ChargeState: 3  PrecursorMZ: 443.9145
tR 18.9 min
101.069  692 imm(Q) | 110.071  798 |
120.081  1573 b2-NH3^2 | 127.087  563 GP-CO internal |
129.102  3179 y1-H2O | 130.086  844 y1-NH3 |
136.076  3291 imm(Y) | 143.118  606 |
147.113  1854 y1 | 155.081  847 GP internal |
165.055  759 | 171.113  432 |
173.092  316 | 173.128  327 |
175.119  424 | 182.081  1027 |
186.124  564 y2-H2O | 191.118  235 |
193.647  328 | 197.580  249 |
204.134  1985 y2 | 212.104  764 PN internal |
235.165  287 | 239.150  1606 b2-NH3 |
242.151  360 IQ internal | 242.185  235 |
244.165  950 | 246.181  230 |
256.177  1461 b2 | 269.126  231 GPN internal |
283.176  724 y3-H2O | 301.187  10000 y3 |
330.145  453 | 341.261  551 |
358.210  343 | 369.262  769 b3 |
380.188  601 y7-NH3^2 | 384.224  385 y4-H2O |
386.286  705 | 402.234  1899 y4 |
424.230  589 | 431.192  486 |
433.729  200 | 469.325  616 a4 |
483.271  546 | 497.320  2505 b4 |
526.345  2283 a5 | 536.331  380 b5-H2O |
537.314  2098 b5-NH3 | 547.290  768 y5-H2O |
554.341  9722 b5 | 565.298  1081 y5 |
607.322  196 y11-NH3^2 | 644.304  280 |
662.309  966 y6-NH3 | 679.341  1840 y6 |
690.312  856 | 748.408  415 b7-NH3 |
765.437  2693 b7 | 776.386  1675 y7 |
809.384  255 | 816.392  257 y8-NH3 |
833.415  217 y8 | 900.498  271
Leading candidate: VRIQGPNYTPGK
Posterior probability: 99%
Could also be: none close
Modifications: none; Calculated mass: 1328.7201 Da; Precursor error: +1.2 ppm; Share of listed intensity explained: 83%; From protein: Elongation factor 2 (SMACR_00852, A0A8S9A7J5); Protein's organism: Sordaria macrospora; Residues whose order the peaks leave open: V1-R2

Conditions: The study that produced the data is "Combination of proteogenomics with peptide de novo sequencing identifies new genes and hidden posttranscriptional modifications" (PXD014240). Sampled organism(s): Sordaria macrospora. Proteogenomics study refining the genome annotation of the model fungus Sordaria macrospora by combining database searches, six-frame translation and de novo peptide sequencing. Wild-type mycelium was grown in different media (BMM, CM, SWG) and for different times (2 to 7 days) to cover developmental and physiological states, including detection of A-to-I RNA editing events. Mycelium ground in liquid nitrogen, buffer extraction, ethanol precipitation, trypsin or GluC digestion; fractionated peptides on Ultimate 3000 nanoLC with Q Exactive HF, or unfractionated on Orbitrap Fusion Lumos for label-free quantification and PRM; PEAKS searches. Sample details: strain: R19027 (wild type); genotype: wild type; genome: PRJNA391581; material: mycelium; time: 7 days; medium: BMM liquid medium; method: trypsin digestion, pH 8. Digest: trypsin.